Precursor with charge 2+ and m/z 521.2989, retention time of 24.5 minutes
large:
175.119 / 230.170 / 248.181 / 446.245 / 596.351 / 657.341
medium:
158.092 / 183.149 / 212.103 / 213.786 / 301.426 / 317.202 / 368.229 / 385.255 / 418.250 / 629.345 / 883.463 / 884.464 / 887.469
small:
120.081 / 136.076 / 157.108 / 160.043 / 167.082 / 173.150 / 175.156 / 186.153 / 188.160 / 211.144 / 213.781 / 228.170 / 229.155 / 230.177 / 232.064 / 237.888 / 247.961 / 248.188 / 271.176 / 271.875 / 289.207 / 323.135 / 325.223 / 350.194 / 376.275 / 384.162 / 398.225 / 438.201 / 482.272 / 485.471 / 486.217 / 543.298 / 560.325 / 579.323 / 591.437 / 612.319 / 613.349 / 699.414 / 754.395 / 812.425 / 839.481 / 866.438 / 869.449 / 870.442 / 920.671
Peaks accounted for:
- 175.119: y1 +R
- 385.255: y3 +PL
- 596.351: y5 +PN
- 317.202: b1 +[+229.1629]-S
- 446.245: b2 +E
- 543.298: b3 +P
- 657.341: b4 +N
- 754.395: b5 +P
- 157.108: y1-H2O
- 158.092: y1-NH3
- 271.176: y2-NH3
- 368.229: y3-NH3
- 482.272: y4-NH3
- 579.323: y5-NH3
- 289.207: a1
- 418.250: a2
- 629.345: a4
- 183.149: PL-CO internal
- 211.144: PL internal
- 212.103: PN internal
- 438.201: EPNP internal
- 230.170: whole tag
Peptide: [+229.1629]-SEPNPLR (prob. 0.99)
Error: +1.4 ppm
Matched intensity: 66%
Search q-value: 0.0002
From protein: Small integral membrane protein 18 (Smim18, J3QNP2)
Residues: 73-79
Order not fixed by the main ion series: none

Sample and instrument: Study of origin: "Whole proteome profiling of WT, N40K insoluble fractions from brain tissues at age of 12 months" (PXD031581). The sample originates from Mus musculus. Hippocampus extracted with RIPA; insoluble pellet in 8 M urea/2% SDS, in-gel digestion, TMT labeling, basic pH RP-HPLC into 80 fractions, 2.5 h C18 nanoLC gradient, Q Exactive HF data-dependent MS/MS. Protease: trypsin. Instrument: Q Exactive HF; fragmentation: HCD.